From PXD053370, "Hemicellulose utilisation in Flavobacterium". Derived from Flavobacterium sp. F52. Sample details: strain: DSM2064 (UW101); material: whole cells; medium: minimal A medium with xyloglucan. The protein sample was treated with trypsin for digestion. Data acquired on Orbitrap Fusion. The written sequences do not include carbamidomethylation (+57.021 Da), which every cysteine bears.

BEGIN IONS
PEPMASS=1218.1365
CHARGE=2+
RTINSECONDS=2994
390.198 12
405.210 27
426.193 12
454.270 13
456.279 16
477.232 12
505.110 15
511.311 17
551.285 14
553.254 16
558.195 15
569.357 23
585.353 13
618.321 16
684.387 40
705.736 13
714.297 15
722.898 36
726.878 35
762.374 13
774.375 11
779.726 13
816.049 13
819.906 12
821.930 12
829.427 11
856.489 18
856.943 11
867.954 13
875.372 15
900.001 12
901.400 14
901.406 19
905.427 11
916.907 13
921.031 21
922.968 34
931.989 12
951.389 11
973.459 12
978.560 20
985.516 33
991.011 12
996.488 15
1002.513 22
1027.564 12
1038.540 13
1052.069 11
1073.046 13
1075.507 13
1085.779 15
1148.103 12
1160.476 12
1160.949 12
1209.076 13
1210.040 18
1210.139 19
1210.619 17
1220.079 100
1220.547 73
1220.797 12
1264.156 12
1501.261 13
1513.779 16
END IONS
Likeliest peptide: KVDLLDATEYATILNEAAVNSGK
How sure: 0.90
Next best: n/a
Chemical formula: C106H175N27O38
Theoretical neutral mass: 2434.2591 Da
Precursor mass error: -0.3 ppm
Share of listed intensity explained: 18%
Bonds covered: 8 of 22
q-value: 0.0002
Precursor neutral mass: 2434.258 Da
Assigned peaks: 405.210 [y4] | 456.279 [b4] | 569.357 [b5] | 684.387 [b6] | 821.930 [b15-H2O(2+)] | 856.489 [b8] | 985.516 [b9] | 1002.513 [y10] | 1038.540 [y20-NH3(2+)] | 1073.046 [b20(2+)]